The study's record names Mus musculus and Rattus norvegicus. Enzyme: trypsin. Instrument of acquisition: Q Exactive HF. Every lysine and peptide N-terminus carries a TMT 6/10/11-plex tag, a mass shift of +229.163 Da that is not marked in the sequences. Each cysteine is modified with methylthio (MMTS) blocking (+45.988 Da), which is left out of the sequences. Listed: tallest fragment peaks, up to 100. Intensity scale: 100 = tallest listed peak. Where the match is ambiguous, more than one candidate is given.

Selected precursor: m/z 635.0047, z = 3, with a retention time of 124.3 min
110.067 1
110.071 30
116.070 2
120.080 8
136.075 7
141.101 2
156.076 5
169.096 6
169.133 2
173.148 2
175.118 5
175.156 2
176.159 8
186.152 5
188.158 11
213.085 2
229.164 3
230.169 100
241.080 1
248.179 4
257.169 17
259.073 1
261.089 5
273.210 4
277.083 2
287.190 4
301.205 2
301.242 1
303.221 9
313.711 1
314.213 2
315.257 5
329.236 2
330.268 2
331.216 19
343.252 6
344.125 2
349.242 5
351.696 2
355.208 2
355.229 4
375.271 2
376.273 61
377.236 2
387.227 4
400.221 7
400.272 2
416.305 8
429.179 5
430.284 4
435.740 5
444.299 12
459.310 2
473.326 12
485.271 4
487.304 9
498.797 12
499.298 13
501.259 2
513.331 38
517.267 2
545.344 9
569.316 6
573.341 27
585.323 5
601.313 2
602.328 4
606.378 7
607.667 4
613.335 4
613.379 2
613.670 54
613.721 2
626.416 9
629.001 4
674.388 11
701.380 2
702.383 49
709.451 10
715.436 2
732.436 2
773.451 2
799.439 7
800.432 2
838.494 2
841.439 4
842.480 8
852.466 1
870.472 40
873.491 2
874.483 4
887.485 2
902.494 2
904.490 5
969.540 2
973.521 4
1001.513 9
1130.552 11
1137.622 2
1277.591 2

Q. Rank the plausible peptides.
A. TLEEPAMEM[+15.9949]LHK, probability 99%

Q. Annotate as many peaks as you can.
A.
* 230.169 = intact tag
* 376.273 = y1
* 613.670 = parent-CH4SO 3+
* 702.383 = b4
* 870.472 = b6
* 513.331 = y2
* 110.071 = H immonium
* 573.341 = b3
* 331.216 = b1
* 257.169 = y2 2+
* 444.299 = b2
* 674.388 = a4
* 1130.552 = b8
* 709.451 = y4-CH4SO
* 303.221 = a1
* 545.344 = a3
* 1001.513 = b7
* 626.416 = y3
* 842.480 = a6
* 416.305 = a2
* 799.439 = b5
* 569.316 = y8-CH4SO 2+
* 169.096 = internal PA
* 261.089 = internal ME
* 429.179 = internal EPAM
* 355.229 = y4-CH4SO 2+
* 485.271 = y6-CH4SO 2+
* 629.001 = parent-H2O 3+
* 387.227 = y4 2+
* 973.521 = a7
* 141.101 = internal PA-CO
* 838.494 = y5-CH4SO
* 1137.622 = y8-CH4SO
* 1277.591 = b9
* 902.494 = y5
* 601.313 = y8 2+
* 517.267 = y6 2+
* 773.451 = y4
* 277.083 = internal EM[+15.9949]
* 313.711 = y3 2+
* 852.466 = b6-H2O
* 259.073 = internal EM[+15.9949]-H2O

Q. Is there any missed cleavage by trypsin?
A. No site was missed.

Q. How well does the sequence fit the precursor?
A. Calc. m/z 635.0072, error -3.9 ppm.

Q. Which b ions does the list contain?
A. b1, b2, b3, b4, b5, b6, b7, b8 and b9.